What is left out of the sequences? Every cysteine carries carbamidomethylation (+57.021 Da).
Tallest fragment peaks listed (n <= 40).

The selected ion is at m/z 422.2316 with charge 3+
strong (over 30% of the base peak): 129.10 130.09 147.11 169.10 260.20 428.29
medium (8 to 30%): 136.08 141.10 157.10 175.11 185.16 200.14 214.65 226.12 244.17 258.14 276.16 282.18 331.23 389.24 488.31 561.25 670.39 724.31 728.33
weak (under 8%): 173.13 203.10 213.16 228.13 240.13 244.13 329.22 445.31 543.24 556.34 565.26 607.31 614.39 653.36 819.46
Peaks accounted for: {"147.11": "y1 +K", "260.20": "y2 +I", "331.23": "y3 +A", "428.29": "y4 +P", "214.65": "y4^2", "819.46": "y7 +DYL", "203.10": "b2 +TT", "561.25": "b5 +DKD", "724.31": "b6 +Y", "129.10": "y1-H2O", "130.09": "y1-NH3", "543.24": "b5-H2O", "175.11": "a2", "141.10": "internal PA-CO", "169.10": "internal PA", "244.13": "internal DK", "282.18": "internal LPA", "136.08": "Imm-Y"}
Candidates, best first:
1) TTDKDYLPAIK, almost certain, 99%
Mods: none | Chemical formula: C57H93N13O19 | Theoretical neutral mass: 1263.6711 Da | Mass error: +1.5 ppm | Bonds covered: 8 of 10 | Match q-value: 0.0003 | Neutral mass: 1263.673 Da

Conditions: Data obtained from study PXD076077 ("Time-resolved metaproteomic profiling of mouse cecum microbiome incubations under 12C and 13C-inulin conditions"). The peptides come from proteins digested with trypsin. Fragmentation: HCD; instrument: Orbitrap Fusion.